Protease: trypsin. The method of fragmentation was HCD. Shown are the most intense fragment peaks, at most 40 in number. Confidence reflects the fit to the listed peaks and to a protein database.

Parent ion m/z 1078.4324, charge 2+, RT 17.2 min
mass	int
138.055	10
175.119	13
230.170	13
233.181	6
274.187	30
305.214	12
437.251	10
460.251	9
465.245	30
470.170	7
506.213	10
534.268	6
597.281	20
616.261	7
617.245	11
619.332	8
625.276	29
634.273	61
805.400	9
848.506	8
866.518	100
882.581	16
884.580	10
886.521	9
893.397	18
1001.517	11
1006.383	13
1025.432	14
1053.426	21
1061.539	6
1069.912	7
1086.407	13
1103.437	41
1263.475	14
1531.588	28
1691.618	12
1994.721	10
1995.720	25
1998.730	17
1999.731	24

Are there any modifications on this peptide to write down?
Yes. On the peptide: a TMTpro tag on the N-terminus, carbamidomethylation on C1, carbamidomethylation on C2, carbamidomethylation on C6, carbamidomethylation on C9 and carbamidomethylation on C13.

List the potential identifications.
(+304.21)-C(+57.02)C(+57.02)PGNC(+57.02)PPC(+57.02)DQNC(+57.02)GR
Chance of being right: 99%

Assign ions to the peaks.
634.27 -> y5, 1103.44 -> y9, 465.25 -> b1, 625.28 -> b2, 1531.59 -> y13, 1053.43 -> b6, 597.28 -> a2, 893.40 -> b5, 1263.48 -> y10, 1025.43 -> a6, 175.12 -> y1, 1086.41 -> y9-NH3, 1006.38 -> y8, 1691.62 -> y14, 305.21 -> tag ion, 617.25 -> y5-NH3, 437.25 -> a1, 506.21 -> y4, 470.17 -> int(PPC(+57.02)D), 1069.91 -> p-NH3²⁺

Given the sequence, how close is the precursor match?
+2.6 ppm, based on a calculated m/z of 1078.4296.

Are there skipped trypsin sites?
Count: 0.

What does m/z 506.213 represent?
Peak at m/z 506.213, assigned y4: the last 4 residues (NCGR), charge 1+.